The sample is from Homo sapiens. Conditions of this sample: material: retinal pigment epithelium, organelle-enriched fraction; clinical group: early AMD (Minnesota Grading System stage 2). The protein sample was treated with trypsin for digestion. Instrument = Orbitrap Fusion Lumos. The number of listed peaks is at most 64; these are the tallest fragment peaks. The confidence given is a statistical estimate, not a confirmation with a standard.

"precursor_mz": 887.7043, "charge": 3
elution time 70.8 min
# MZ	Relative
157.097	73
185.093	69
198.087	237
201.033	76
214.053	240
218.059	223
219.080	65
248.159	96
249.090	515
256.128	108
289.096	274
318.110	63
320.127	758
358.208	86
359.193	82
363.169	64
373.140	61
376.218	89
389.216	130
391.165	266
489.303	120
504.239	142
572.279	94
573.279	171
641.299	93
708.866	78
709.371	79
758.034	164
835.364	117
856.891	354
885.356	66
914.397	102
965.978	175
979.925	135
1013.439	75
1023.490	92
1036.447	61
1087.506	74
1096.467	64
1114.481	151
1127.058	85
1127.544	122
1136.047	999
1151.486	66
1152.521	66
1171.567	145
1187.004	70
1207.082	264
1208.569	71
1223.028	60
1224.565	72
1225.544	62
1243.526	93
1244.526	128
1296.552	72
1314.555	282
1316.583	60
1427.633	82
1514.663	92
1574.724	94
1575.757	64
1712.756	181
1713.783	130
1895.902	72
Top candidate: GC(+57.02)AADDIMDPTSLAETQEDHN(+0.98)GGQK
Confidence: 99%
Mods: carbamidomethylation on C2 and deamidation on N21
Molecular formula: C105H165N31O46S2
Precursor mass error: -2.1 ppm
Species: Homo sapiens
Identified fragments: {"389.216": "y_4+", "504.239": "y_5+", "641.299": "y_6+", "885.356": "y_8+", "1013.439": "y_9+", "1114.481": "y_10+", "1243.526": "y_11+", "1314.555": "y_12+", "1427.633": "y_13+", "1514.663": "y_14+", "1712.756": "y_16+", "856.891": "y_16++", "914.397": "y_17++", "979.925": "y_18++", "1036.447": "y_19++", "1151.486": "y_21++", "1187.004": "y_22++", "218.059": "b_2+", "289.096": "b_3+", "1096.467": "y_10-H2O+", "1296.552": "y_12-H2O+", "1244.526": "y_11+ M+1"}